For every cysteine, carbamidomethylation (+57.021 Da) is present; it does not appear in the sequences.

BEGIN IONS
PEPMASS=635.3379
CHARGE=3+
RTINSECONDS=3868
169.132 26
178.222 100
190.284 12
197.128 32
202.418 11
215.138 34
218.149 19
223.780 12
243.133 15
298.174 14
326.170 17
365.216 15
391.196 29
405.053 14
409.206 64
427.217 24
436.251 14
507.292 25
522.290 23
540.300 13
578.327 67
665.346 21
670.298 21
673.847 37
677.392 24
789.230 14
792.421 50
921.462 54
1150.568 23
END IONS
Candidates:
#1 ELTTIPVGTAEDVAAAFAK 99%
Molecular formula: C85H138N20O29; Calculated monoisotopic mass: 1902.9939 Da; Precursor mass error: -1.0 ppm; Backbone bonds with an ion: 11 of 18; Measured neutral mass: 1902.992 Da
Identified fragments: internal-PV-28 169.13; internal-PV 197.13; a2 215.14; y2 218.15; b2 243.13; b3-18 326.17; y3 365.22; b4-18 427.22; y4 436.25; y5 507.29; b5-18 540.30; y6 578.33; y14^2 673.85; y7 677.39; y8 792.42; y9 921.46; y12 1150.57

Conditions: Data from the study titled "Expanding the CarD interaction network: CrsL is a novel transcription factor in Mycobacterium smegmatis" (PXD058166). The material is from Mycolicibacterium smegmatis. The sample: material: cells; genotype: CarD-FLAG; treatment: anhydrotetracycline induction; dose: 1 ng/mL anhydrotetracycline; time: stationary phase (24 h); medium: Middlebrook 7H9 with 0.2% glycerol and 0.05% Tween 80; extract: anti-FLAG immunoprecipitation eluate. The proteins had been digested by trypsin. Instrument: Orbitrap Fusion Lumos; fragmentation: HCD.